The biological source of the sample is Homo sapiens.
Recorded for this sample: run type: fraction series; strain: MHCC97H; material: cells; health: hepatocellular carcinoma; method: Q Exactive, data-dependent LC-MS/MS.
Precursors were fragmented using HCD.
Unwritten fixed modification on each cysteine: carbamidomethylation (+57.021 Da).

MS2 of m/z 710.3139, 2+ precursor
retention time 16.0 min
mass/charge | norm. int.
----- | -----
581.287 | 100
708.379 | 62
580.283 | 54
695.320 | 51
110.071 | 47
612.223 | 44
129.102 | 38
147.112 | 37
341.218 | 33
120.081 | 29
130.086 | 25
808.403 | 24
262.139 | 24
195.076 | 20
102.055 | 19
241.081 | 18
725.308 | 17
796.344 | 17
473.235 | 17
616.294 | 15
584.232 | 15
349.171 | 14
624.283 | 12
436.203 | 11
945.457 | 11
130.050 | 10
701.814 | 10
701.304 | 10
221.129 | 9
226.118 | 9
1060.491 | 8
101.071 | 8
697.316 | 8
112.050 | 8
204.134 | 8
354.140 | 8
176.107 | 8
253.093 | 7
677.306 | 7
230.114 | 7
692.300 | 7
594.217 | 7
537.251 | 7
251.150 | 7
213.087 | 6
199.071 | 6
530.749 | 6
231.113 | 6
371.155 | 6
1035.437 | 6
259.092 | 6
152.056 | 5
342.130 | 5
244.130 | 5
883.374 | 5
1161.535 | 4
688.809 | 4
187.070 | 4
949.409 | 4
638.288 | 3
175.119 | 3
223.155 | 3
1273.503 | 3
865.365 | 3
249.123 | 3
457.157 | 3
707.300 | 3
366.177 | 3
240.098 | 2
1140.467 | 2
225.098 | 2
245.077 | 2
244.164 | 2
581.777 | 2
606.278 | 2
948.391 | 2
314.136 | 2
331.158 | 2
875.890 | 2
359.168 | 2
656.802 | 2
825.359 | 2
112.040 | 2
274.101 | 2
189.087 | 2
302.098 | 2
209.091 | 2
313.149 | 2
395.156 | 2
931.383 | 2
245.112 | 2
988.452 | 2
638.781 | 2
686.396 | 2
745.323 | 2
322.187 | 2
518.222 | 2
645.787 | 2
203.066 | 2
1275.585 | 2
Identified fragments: 147.112 is y1; 262.139 is y2; 349.171 is y3; 436.203 is y4; 537.251 is y5; 624.283 is y6; 695.320 is y7; 808.403 is y8; 945.457 is y9; 473.235 is y9++; 1060.491 is y10; 530.749 is y10++; 1161.535 is y11; 645.787 is y12++; 130.050 is b1; 259.092 is b2; 612.223 is b5; 725.308 is b6; 796.344 is b7; 883.374 is b8; 129.102 is y1-H2O; 130.086 is y1-NH3; 244.130 is y2-H2O; 245.112 is y2-NH3; 331.158 is y3-H2O; 606.278 is y6-H2O; 677.306 is y7-H2O; 241.081 is b2-H2O; 342.130 is b3-H2O; 457.157 is b4-H2O; 594.217 is b5-H2O; 707.300 is b6-H2O; 865.365 is b8-H2O; 102.055 is a1; 584.232 is a5; 697.316 is a6; 701.304 is parent-H2O++; 189.087 is ST internal; 203.066 is SD internal; 223.155 is HI-CO internal; 225.098 is DH-CO internal; 251.150 is HI internal; 253.093 is DH internal; 322.187 is HIA internal; 354.140 is TDH internal; 366.177 is DHI internal; 110.071 is imm H
Sequences that fit:
1. [+42.0106]-SETDHIASTSSDK	secure
Theoretical neutral mass: 1418.6161 Da
Precursor error: -2.0 ppm
Share of listed intensity explained: 54%
From protein: Coiled-coil domain-containing protein 186 (CCDC186, Q7Z3E2)
Position in protein: 2-14
Taxon: Homo sapiens
Neutral mass: 1418.613 Da
Stretches of unproven order: none